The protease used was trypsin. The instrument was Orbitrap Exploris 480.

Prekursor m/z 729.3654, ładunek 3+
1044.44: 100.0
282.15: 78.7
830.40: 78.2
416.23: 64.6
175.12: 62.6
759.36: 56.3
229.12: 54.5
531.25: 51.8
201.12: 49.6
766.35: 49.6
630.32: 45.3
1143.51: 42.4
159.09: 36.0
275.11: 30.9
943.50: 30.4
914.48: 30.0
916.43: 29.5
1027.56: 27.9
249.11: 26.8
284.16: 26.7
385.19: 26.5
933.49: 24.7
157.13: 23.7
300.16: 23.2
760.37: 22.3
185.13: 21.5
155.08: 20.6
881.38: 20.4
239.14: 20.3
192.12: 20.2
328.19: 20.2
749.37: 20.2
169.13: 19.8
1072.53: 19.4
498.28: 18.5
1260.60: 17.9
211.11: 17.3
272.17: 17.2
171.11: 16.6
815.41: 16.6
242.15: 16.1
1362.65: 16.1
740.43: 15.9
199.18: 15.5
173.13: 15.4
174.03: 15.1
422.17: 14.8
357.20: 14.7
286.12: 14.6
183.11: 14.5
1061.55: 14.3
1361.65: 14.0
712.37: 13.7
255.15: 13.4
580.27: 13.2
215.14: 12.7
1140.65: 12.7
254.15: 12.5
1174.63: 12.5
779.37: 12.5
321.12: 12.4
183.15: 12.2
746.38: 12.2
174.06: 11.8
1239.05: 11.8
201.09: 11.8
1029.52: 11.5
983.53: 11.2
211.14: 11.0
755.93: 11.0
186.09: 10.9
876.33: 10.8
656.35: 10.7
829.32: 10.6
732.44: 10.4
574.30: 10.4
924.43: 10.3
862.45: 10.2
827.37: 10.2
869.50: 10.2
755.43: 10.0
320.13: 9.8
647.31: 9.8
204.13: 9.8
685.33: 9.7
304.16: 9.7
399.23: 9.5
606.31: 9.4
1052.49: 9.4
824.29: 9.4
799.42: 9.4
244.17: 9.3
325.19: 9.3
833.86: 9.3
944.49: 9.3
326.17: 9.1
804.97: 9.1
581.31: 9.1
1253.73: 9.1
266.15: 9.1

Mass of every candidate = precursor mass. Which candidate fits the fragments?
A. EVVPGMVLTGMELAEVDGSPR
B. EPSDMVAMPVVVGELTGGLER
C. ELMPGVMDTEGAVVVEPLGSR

A; EVVPGMVLTGMELAEVDGSPR. b and y ions matched: 15 for A, 3 for B and 1 for C.

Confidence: 99%
What each peak is: 175.12 = y1, 201.12 = a2, 211.11 = b2-H2O, 229.12 = b2, 254.15 = internal VPG, 255.15 = y2-NH3, 272.17 = y2, 282.15 = internal AEV-H2O, 286.12 = internal PGM, 300.16 = internal AEV, 328.19 = b3, 385.19 = internal VPGM, 416.23 = y4, 498.28 = internal PGMVL, 531.25 = y5, 630.32 = y6, 712.37 = b7, 759.36 = y7, 830.40 = y8, 943.50 = y9, 983.53 = b10, 1072.53 = y10, 1260.60 = y12, 1361.65 = y13, 1362.65 = y13 M+1